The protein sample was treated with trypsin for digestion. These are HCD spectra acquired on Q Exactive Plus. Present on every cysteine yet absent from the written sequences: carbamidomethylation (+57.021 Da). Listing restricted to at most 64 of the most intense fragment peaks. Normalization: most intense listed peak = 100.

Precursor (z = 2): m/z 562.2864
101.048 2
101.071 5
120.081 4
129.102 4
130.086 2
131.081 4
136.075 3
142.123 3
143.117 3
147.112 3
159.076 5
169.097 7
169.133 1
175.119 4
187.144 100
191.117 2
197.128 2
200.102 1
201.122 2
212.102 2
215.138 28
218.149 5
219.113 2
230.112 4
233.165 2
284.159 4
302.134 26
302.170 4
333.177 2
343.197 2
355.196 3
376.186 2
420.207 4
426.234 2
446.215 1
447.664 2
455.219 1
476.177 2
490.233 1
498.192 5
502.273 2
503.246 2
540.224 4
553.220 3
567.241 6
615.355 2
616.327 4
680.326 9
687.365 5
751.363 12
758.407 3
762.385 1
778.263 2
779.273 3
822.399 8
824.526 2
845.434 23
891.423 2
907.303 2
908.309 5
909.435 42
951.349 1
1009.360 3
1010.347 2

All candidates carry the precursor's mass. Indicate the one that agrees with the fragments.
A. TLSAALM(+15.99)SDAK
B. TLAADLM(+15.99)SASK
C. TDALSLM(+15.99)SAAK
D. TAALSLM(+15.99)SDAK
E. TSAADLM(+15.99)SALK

A. b and y ions that find a matching peak: 13 for A, 4 for B, 2 for C, 6 for D and 1 for E.

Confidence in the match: 0.99
Marked peaks: {"147.112": "y1", "218.149": "y2", "333.177": "y3", "420.207": "y4", "567.241": "y5", "680.326": "y6", "751.363": "y7", "376.186": "y7^2+", "822.399": "y8", "909.435": "y9", "455.219": "y9^2+", "215.138": "b2", "302.170": "b3", "129.102": "y1-18", "130.086": "y1-17", "201.122": "y2-17", "616.327": "y6-64", "687.365": "y7-64", "758.407": "y8-64", "845.434": "y9-64", "891.423": "y9-18", "446.215": "y9-18^2+", "503.246": "y10-17^2+", "197.128": "b2-18", "284.159": "b3-18", "355.196": "b4-18", "426.234": "b5-18", "187.144": "a2", "131.081": "internal SA-28", "159.076": "internal SA", "212.102": "internal SAA-18", "230.112": "internal SAA", "343.197": "internal LSAA"}